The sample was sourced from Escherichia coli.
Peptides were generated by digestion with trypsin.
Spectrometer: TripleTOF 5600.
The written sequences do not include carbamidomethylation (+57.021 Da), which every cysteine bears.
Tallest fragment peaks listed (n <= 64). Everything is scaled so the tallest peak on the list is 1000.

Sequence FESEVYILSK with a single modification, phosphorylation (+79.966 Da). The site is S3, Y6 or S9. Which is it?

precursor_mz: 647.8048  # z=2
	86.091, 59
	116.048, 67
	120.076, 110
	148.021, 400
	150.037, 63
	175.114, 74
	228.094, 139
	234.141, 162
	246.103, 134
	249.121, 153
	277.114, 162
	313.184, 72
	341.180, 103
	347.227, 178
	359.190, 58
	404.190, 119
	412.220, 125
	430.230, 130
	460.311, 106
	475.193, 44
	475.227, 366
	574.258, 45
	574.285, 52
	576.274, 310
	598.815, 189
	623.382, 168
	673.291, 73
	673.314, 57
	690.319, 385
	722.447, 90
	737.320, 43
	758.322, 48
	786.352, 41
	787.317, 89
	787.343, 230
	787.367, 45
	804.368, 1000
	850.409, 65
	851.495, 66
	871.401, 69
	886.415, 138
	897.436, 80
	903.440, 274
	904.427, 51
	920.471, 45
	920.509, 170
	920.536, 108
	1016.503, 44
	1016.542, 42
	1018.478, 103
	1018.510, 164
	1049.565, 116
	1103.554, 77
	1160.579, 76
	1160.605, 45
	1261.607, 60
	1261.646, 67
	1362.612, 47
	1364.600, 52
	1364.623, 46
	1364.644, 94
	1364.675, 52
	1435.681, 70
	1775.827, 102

Site = S3; peptide = FES[Phospho]EVYILSK. Ion(s) y5 at 623.382, y6 at 722.447 and y7 at 851.495: match for S3, no match for Y6. A fit to y2 at 234.141, y3 at 347.227 and y5 at 623.382 is obtained with S3 and not with S9.

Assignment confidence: 99%
Peaks accounted for:
- y2, 234.14
- a2, 249.12
- b2, 277.11
- y3, 347.23
- y4, 460.31
- y9++, 574.26
- precursor-H3PO4++, 598.82
- y5, 623.38
- y6, 722.45
- b6-H3PO4, 737.32
- b7-H3PO4, 850.41
- y7, 851.50
- y8-H3PO4, 920.51
- y8, 1018.48
- y9-H3PO4, 1049.57